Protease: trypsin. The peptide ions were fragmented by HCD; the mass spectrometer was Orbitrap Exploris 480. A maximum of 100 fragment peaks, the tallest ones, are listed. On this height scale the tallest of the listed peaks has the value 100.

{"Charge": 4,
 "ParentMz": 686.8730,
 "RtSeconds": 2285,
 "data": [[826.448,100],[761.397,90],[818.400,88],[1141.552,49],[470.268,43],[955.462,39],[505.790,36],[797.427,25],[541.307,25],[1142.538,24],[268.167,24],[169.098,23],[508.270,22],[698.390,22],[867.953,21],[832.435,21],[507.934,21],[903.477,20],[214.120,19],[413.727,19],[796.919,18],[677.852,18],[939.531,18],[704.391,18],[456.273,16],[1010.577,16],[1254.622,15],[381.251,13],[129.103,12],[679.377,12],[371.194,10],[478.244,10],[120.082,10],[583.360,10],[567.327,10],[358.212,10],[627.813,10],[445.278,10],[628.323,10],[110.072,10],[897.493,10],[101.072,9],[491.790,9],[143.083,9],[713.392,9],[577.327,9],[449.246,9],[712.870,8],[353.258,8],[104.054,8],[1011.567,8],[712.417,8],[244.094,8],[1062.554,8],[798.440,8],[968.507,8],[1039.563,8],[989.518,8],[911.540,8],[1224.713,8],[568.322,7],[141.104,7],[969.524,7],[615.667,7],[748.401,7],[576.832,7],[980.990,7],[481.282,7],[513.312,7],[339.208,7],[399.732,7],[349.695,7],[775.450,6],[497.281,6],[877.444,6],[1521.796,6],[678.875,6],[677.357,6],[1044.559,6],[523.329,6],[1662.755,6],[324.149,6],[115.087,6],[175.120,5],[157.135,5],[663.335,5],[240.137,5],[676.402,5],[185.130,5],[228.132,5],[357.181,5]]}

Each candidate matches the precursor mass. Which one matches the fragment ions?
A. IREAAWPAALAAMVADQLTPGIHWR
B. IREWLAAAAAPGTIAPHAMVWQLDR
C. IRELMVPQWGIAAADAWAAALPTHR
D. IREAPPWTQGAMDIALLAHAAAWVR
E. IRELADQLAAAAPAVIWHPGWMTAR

Choice E, IRELADQLAAAAPAVIWHPGWMTAR. Matches among the b and y ions: 3 for A, 2 for B, 2 for C, 4 for D and 27 for E.

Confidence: confident, 99%
Ion assignments: 175.120 (y1), 478.244 (y4), 818.400 (y7), 955.462 (y8), 1141.552 (y9), 1254.622 (y10), 627.813 (y10++), 677.357 (y11++), 712.870 (y12++), 1521.796 (y13), 761.397 (y13++), 507.934 (y13+++), 796.919 (y14++), 832.435 (y15++), 867.953 (y16++), 903.477 (y17++), 583.360 (b5), 698.390 (b6), 349.695 (b6++), 826.448 (b7), 413.727 (b7++), 939.531 (b8), 470.268 (b8++), 1010.577 (b9), 505.790 (b9++), 541.307 (b10++), 576.832 (b11++), 324.149 (y5-NH3++), 497.281 (b9-NH3++), 568.322 (b11-NH3++), 911.540 (a8), 115.087 (internal AA-CO), 141.104 (internal AP-CO), 143.083 (internal AA), 157.135 (internal LA-CO), 169.098 (internal AP), 185.130 (internal LA), 214.120 (internal AAA), 240.137 (internal AAP), 244.094 (internal DQ), 268.167 (internal PAV), 357.181 (internal DQL), 381.251 (internal PAVI), 704.391 (internal PAVIWH), 101.072 (imm(Q)), 104.054 (imm(M)), 110.072 (imm(H)), 508.270 (y13+++ iso1), 797.427 (y14++ iso1)